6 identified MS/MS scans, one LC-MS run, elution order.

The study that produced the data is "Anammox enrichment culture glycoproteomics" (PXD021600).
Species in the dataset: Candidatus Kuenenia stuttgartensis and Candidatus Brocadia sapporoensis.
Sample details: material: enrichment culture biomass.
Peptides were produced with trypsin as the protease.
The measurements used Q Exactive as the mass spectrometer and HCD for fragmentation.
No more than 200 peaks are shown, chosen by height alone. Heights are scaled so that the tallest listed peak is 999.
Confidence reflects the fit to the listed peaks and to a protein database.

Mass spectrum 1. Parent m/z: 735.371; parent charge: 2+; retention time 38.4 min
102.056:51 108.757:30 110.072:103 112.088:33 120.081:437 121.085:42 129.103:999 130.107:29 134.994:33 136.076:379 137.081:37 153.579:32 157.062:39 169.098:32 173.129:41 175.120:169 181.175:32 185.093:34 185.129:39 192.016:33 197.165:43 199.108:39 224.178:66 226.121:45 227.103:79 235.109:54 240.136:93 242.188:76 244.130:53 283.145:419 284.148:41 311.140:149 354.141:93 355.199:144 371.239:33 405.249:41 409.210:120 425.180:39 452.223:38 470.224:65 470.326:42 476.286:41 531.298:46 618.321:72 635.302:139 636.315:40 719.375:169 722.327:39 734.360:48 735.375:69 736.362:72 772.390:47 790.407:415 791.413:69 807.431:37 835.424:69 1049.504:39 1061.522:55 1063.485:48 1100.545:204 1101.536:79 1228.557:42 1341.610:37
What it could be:
- KLYANASSPEKDF: very strong, 99%
Order taken from the database: N5-S7, P9-E10, K11-F13
Annotated peaks: {"409.21": "y3", "635.30": "y5", "722.33": "y6", "1228.56": "y11", "1341.61": "y12", "242.19": "b2", "405.25": "b3", "476.29": "b4", "835.42": "b8", "1061.52": "b10", "224.18": "b2-18", "807.43": "a8", "355.20": "PEK internal", "470.22": "PEKD internal", "102.06": "immonium E", "120.08": "immonium F", "136.08": "immonium Y", "121.09": "immonium F iso1", "137.08": "immonium Y iso1"}

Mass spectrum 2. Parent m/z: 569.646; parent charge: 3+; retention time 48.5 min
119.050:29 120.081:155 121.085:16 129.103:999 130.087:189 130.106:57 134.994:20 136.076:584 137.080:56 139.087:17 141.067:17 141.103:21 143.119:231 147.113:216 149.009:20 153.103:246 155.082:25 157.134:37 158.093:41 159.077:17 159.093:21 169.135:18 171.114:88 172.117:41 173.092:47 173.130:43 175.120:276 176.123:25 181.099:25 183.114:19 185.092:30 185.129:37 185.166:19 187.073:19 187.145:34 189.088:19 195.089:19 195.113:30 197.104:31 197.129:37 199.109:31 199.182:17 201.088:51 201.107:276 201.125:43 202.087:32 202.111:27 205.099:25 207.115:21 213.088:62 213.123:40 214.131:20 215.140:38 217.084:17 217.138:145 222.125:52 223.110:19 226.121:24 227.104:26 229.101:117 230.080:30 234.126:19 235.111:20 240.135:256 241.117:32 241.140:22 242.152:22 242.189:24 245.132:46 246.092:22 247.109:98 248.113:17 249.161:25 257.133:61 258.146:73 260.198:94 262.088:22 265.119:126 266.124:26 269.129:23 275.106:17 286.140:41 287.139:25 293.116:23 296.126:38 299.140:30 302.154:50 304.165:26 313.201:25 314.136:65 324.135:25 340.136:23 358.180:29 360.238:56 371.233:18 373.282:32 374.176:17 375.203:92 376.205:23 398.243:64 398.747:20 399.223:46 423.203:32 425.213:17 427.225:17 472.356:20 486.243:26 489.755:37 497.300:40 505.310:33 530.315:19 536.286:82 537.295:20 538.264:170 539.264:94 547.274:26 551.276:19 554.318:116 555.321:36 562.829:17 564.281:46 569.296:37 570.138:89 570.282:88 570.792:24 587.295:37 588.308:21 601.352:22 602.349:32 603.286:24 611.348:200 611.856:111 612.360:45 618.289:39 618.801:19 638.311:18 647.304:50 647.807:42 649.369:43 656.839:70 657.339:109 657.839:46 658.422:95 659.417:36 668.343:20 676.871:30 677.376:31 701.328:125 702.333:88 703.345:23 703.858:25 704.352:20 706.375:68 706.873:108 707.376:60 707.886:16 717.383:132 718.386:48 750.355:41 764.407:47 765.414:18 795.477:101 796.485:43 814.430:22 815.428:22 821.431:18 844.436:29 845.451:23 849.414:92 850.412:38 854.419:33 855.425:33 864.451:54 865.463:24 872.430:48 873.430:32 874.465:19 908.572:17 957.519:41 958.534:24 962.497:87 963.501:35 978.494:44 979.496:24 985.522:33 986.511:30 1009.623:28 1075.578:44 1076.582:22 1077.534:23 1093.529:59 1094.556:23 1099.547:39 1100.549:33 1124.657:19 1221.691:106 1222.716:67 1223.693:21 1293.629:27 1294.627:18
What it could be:
- KEPMPDTLHGEVLLK: very strong, 99%
Order taken from the database: K1-E2, G10-E11
Annotated peaks: {"147.11": "y1", "260.20": "y2", "373.28": "y3", "187.15": "y3^2", "472.36": "y4", "658.42": "y6", "795.48": "y7", "398.24": "y7^2", "908.57": "y8", "1009.62": "y9", "505.31": "y9^2", "562.83": "y10^2", "1221.69": "y11", "611.35": "y11^2", "676.87": "y12^2", "258.15": "b2", "486.24": "b4", "618.29": "b11^2", "129.10": "y1-18", "130.09": "y1-17", "242.19": "y2-18", "554.32": "y10-17^2", "602.35": "y11-18^2", "240.14": "b2-18", "241.12": "b2-17", "235.11": "b4-17^2", "130.11": "y1-18 iso1", "241.14": "b2-18 iso1", "398.75": "y7^2 iso1", "677.38": "y12^2 iso1", "796.49": "y7 iso1"}
Probable second peptide in the scan: EYVGRPSTLYYAER [z=3] - y1 175.12, b2 293.12, y2 304.17, y3 375.20, y4 538.26, y5 701.33, y9 1099.55

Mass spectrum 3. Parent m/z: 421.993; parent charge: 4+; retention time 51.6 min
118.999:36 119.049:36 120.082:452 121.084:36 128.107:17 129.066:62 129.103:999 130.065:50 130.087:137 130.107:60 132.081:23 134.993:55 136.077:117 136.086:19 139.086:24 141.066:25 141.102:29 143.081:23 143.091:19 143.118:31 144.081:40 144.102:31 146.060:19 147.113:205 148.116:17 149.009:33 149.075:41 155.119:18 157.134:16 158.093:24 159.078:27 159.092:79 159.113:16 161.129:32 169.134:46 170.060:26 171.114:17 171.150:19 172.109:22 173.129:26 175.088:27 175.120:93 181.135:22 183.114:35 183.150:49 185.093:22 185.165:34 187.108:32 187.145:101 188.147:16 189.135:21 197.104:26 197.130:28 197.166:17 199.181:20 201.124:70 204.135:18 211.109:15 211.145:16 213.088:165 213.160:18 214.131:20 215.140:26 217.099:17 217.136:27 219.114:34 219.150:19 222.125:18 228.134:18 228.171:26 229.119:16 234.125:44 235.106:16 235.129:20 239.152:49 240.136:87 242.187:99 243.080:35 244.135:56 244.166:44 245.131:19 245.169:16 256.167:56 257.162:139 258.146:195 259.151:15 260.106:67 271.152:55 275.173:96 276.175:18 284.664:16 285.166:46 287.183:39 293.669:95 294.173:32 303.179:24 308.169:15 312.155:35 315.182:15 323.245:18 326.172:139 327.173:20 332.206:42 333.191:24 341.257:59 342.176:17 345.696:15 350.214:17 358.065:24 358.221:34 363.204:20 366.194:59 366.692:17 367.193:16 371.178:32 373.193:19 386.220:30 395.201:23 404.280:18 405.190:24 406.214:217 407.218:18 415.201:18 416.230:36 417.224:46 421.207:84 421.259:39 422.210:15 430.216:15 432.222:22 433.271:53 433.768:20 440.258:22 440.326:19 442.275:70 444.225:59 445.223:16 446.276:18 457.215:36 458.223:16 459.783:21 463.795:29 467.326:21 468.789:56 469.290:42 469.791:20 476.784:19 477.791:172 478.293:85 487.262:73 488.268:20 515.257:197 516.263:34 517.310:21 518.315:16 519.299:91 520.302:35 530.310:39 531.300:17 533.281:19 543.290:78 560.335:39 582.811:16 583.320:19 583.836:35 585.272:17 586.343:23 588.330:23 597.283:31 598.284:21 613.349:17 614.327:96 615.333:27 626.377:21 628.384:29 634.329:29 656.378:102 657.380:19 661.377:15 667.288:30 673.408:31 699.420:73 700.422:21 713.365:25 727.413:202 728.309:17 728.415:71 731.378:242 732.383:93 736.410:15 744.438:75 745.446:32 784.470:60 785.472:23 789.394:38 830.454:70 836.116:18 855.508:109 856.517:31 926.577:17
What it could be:
- AGRTEVLKVPDLMQK: very strong, 99%
Order taken from the database: A1-G2
Annotated peaks: {"147.11": "y1", "275.17": "y2", "406.21": "y3", "519.30": "y4", "634.33": "y5", "731.38": "y6", "366.19": "y6^2", "830.45": "y7", "129.07": "b2", "285.17": "b3", "386.22": "b4", "515.26": "b5", "614.33": "b6", "727.41": "b7", "855.51": "b8", "477.79": "b9^2", "583.84": "b11^2", "129.10": "y1-18", "130.09": "y1-17", "257.16": "y2-18", "258.15": "y2-17", "713.37": "y6-18", "468.79": "b9-18^2", "517.31": "b10-18^2", "358.22": "a4", "487.26": "a5", "699.42": "a7", "312.16": "VPD internal", "315.18": "GRT internal", "326.17": "PDL internal", "341.26": "VLK internal", "373.19": "LMQ internal", "440.33": "VLKV internal", "444.23": "GRTE internal", "457.22": "PDLM internal", "585.27": "PDLMQ internal", "130.11": "y1-18 iso1", "148.12": "y1 iso1", "259.15": "y2-17 iso1", "276.18": "y2 iso1", "327.17": "PDL internal iso1", "366.69": "y6^2 iso1", "367.19": "y6^2 iso2", "407.22": "y3 iso1", "458.22": "PDLM internal iso1", "469.29": "b9-18^2 iso1", "469.79": "b9-18^2 iso2", "478.29": "b9^2 iso1", "488.27": "a5 iso1", "516.26": "b5 iso1", "520.30": "y4 iso1", "615.33": "b6 iso1", "700.42": "a7 iso1", "728.42": "b7 iso1", "732.38": "y6 iso1", "856.52": "b8 iso1"}

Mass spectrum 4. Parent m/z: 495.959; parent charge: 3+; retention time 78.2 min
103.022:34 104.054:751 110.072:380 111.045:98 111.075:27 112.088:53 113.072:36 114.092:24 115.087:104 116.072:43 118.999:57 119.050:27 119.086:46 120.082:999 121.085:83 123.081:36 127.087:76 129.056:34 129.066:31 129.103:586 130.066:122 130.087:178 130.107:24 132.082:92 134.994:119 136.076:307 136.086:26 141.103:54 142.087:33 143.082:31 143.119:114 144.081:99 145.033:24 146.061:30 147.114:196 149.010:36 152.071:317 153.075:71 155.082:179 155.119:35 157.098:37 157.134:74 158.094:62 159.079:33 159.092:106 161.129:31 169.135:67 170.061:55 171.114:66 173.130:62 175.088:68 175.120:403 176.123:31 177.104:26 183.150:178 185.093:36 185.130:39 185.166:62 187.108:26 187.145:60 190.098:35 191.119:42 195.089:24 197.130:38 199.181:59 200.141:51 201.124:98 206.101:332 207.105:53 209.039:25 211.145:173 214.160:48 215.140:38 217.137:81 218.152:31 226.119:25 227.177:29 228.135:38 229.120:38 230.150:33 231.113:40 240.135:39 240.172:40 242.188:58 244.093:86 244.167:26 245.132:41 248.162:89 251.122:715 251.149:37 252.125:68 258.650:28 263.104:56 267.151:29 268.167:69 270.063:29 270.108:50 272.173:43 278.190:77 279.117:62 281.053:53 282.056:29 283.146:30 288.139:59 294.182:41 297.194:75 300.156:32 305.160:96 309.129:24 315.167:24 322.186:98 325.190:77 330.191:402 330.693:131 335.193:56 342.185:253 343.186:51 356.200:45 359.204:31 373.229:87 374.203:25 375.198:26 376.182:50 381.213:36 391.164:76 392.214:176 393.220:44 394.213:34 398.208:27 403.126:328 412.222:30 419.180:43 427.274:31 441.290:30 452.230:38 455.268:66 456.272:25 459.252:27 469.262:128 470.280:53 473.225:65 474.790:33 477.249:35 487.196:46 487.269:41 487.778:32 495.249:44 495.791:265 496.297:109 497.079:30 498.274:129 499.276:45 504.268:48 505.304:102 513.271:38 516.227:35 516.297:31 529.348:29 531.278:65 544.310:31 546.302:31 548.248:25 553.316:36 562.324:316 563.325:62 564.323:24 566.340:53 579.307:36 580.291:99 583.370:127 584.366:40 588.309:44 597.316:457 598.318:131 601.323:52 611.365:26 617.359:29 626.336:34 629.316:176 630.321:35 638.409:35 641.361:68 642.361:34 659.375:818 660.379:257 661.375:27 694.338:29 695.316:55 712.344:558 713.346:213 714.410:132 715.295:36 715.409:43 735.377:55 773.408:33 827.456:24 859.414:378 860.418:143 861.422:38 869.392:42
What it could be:
- LKMPIMIPGLGSTK: very strong, 99%
Order taken from the database: L1-K2
Annotated peaks: {"147.11": "y1", "248.16": "y2", "335.19": "y3", "392.21": "y4", "505.30": "y5", "562.32": "y6", "659.38": "y7", "330.19": "y7^2", "242.19": "b2", "373.23": "b3", "470.28": "b4", "583.37": "b5", "714.41": "b6", "129.10": "y1-18", "130.09": "y1-17", "230.15": "y2-18", "116.07": "y2-17^2", "159.09": "y3-18^2", "374.20": "y4-18", "544.31": "y6-18", "641.36": "y7-18", "356.20": "b3-17", "566.34": "b5-17", "228.14": "GLG internal", "268.17": "IPG internal", "315.17": "GLGS internal", "325.19": "PGLG internal", "342.19": "MPI internal", "412.22": "PGLGS internal", "455.27": "PIMI internal", "473.23": "MPIM internal", "513.27": "PGLGST internal", "104.05": "immonium M", "130.11": "y1-18 iso1", "330.69": "y7^2 iso1", "343.19": "MPI internal iso1", "393.22": "y4 iso1", "456.27": "PIMI internal iso1", "563.33": "y6 iso1", "564.32": "y6 iso2", "642.36": "y7-18 iso1", "660.38": "y7 iso1", "715.41": "b6 iso1"}

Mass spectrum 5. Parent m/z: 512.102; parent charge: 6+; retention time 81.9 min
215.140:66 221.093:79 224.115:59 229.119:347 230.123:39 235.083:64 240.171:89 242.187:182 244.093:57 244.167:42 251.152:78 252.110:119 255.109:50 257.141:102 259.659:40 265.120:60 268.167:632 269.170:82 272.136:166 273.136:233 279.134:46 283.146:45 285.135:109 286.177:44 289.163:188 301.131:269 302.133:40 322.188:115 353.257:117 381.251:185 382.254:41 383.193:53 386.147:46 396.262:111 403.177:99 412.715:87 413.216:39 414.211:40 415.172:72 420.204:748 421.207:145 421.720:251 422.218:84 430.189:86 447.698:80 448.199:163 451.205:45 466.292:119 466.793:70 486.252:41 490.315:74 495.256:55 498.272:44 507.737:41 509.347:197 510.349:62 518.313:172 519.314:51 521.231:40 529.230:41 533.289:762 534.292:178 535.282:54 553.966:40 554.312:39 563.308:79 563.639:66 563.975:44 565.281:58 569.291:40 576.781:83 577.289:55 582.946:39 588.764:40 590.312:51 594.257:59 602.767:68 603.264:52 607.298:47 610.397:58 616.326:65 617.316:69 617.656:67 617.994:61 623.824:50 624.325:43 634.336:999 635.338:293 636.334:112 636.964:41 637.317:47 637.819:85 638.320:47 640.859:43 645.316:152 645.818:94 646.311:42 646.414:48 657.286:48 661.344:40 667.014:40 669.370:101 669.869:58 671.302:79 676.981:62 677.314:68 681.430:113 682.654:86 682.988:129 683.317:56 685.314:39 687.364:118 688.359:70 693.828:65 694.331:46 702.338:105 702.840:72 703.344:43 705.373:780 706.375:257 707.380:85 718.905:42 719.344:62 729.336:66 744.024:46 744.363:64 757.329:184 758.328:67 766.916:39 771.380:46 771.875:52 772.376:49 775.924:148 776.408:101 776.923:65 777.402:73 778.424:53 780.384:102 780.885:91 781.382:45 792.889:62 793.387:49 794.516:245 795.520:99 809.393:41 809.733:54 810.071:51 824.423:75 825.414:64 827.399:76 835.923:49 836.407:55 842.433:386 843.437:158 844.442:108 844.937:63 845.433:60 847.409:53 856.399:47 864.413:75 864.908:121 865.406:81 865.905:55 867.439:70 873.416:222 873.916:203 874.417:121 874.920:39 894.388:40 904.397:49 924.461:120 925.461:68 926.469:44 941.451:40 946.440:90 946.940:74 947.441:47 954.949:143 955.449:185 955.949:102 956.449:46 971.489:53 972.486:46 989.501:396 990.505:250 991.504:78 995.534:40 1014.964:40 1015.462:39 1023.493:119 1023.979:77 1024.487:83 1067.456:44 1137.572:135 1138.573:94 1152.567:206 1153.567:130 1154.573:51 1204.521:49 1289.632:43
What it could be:
- DIATIKPVAIHYGEGVNHYFHATLMNR: very strong, 99%
Order taken from the database: D1-I2, A3-V8, A9-I10, G13-E14, G15-V16, N26-R27
Annotated peaks: {"289.16": "y2", "420.20": "y3", "533.29": "y4", "634.34": "y5", "705.37": "y6", "842.43": "y7", "421.72": "y7^2", "989.50": "y8", "495.26": "y8^2", "1152.57": "y9", "576.78": "y9^2", "1289.63": "y10", "645.32": "y10^2", "702.34": "y11^2", "780.38": "y13^2", "873.42": "y15^2", "954.95": "y16^2", "636.96": "y16^3", "682.65": "y17^3", "744.02": "y19^3", "229.12": "b2", "272.14": "y2-17", "403.18": "y3-17", "616.33": "y5-18", "617.32": "y5-17", "687.36": "y6-18", "824.42": "y7-18", "825.41": "y7-17", "412.72": "y7-18^2", "971.49": "y8-18", "486.25": "y8-18^2", "693.83": "y11-17^2", "771.38": "y13-18^2", "771.88": "y13-17^2", "864.41": "y15-18^2", "864.91": "y15-17^2", "946.44": "y16-17^2", "1014.96": "y17-17^2", "383.19": "b4-18", "215.14": "TI internal", "221.09": "YG internal", "224.12": "NH-28 internal", "242.19": "IK internal", "244.09": "GEG internal", "251.15": "IH internal", "252.11": "NH internal", "257.14": "FH-28 internal", "268.17": "PVA internal", "273.14": "HY-28 internal", "285.14": "FH internal", "286.18": "IAT internal", "301.13": "HY internal", "322.19": "AIH internal", "381.25": "PVAI internal", "396.26": "KPVA internal", "415.17": "NHY internal", "448.20": "HYF internal", "518.31": "PVAIH internal", "230.12": "b2 iso1", "269.17": "PVA internal iso1", "302.13": "HY internal iso1", "382.25": "PVAI internal iso1", "413.22": "y7-18^2 iso1", "421.21": "y3 iso1", "422.22": "y7^2 iso1", "519.31": "PVAIH internal iso1", "534.29": "y4 iso1", "635.34": "y5 iso1", "645.82": "y10^2 iso1", "682.99": "y17^3 iso1", "683.32": "y17^3 iso2", "694.33": "y11-17^2 iso1", "702.84": "y11^2 iso1", "703.34": "y11^2 iso2", "706.38": "y6 iso1", "707.38": "y6 iso2", "744.36": "y19^3 iso1", "772.38": "y13-17^2 iso1", "780.89": "y13^2 iso1", "781.38": "y13^2 iso2", "843.44": "y7 iso1", "844.44": "y7 iso2", "865.41": "y15-17^2 iso1", "865.91": "y15-17^2 iso2", "873.92": "y15^2 iso1", "874.42": "y15^2 iso2", "874.92": "y15^2 iso3", "946.94": "y16-17^2 iso1", "947.44": "y16-17^2 iso2", "955.45": "y16^2 iso1", "955.95": "y16^2 iso2", "956.45": "y16^2 iso3", "972.49": "y8-18 iso1", "990.51": "y8 iso1", "991.50": "y8 iso2", "1015.46": "y17-17^2 iso1", "1153.57": "y9 iso1", "1154.57": "y9 iso2"}

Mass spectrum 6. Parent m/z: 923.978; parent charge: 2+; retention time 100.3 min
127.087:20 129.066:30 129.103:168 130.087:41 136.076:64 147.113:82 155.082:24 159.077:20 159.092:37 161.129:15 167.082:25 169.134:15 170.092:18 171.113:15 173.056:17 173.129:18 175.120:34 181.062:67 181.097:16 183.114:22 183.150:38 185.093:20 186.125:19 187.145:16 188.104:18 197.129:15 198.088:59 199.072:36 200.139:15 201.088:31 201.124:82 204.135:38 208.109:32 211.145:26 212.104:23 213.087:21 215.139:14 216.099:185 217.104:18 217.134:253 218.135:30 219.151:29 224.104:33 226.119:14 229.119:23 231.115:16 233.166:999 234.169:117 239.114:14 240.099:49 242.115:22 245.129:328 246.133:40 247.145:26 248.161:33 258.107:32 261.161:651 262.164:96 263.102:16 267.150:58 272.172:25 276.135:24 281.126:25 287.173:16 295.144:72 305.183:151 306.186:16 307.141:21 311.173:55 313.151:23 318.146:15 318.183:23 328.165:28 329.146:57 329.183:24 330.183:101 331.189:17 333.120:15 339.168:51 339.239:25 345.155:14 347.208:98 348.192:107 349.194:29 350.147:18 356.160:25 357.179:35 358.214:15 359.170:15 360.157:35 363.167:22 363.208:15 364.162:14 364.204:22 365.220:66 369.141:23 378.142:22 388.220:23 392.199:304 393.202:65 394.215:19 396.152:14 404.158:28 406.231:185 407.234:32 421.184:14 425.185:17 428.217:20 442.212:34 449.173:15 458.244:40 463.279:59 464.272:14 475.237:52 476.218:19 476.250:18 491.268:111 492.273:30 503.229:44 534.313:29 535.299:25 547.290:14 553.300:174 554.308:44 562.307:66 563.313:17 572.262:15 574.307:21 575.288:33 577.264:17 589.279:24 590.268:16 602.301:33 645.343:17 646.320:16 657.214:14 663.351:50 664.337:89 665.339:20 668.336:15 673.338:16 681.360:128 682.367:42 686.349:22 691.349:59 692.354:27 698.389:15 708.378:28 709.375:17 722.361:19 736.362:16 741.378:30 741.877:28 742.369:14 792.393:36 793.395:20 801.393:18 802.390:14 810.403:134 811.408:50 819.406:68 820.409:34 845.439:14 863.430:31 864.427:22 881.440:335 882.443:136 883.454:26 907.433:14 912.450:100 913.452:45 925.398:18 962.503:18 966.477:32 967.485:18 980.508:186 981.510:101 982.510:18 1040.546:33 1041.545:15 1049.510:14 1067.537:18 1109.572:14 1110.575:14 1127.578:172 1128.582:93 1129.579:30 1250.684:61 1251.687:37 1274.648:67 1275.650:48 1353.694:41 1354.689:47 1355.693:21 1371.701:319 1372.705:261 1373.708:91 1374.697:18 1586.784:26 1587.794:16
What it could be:
- FLSQPFFVAEQFTGTK: very strong, 99%
Order taken from the database: F1-L2
Annotated peaks: {"147.11": "y1", "248.16": "y2", "305.18": "y3", "406.23": "y4", "553.30": "y5", "681.36": "y6", "810.40": "y7", "881.44": "y8", "980.51": "y9", "1127.58": "y10", "1274.65": "y11", "1371.70": "y12", "686.35": "y12^2", "1586.78": "y14", "261.16": "b2", "348.19": "b3", "476.25": "b4", "129.10": "y1-18", "130.09": "y1-17", "287.17": "y3-18", "388.22": "y4-18", "663.35": "y6-18", "664.34": "y6-17", "792.39": "y7-18", "863.43": "y8-18", "962.50": "y9-18", "1109.57": "y10-18", "1353.69": "y12-18", "741.38": "y13-18^2", "330.18": "b3-18", "458.24": "b4-18", "233.17": "a2", "159.08": "TG internal", "171.11": "VA internal", "173.13": "LS-28 internal", "183.11": "LS-18 internal", "188.10": "SQ-28 internal", "198.09": "SQ-18 internal", "201.09": "AE internal", "201.12": "LS internal", "216.10": "SQ internal", "217.13": "PF-28 internal", "219.15": "FV-28 internal", "226.12": "QP internal", "240.10": "EQ-18 internal", "245.13": "PF internal", "247.15": "FV internal", "258.11": "EQ internal", "267.15": "FF-28 internal", "276.14": "QF internal", "295.14": "FF internal", "311.17": "LSQ-18 internal", "313.15": "SQP internal", "318.18": "FVA internal", "329.15": "AEQ internal", "329.18": "LSQ internal", "392.20": "PFF internal", "394.22": "FFV internal", "428.22": "VAEQ internal", "476.22": "AEQF internal", "491.27": "PFFV internal", "562.31": "PFFVA internal", "691.35": "PFFVAE internal", "217.10": "SQ internal iso1", "218.14": "PF-28 internal iso1", "234.17": "a2 iso1", "246.13": "PF internal iso1", "262.16": "b2 iso1", "306.19": "y3 iso1", "331.19": "b3-18 iso1", "349.19": "b3 iso1", "393.20": "PFF internal iso1", "407.23": "y4 iso1", "492.27": "PFFV internal iso1", "554.31": "y5 iso1", "563.31": "PFFVA internal iso1", "665.34": "y6-17 iso1", "682.37": "y6 iso1", "692.35": "PFFVAE internal iso1", "741.88": "y13-18^2 iso1", "793.40": "y7-18 iso1", "811.41": "y7 iso1", "864.43": "y8-18 iso1", "882.44": "y8 iso1", "883.45": "y8 iso2", "981.51": "y9 iso1", "982.51": "y9 iso2", "1110.58": "y10-18 iso1", "1128.58": "y10 iso1", "1129.58": "y10 iso2", "1275.65": "y11 iso1", "1354.69": "y12-18 iso1", "1355.69": "y12-18 iso2", "1372.71": "y12 iso1", "1373.71": "y12 iso2", "1587.79": "y14 iso1"}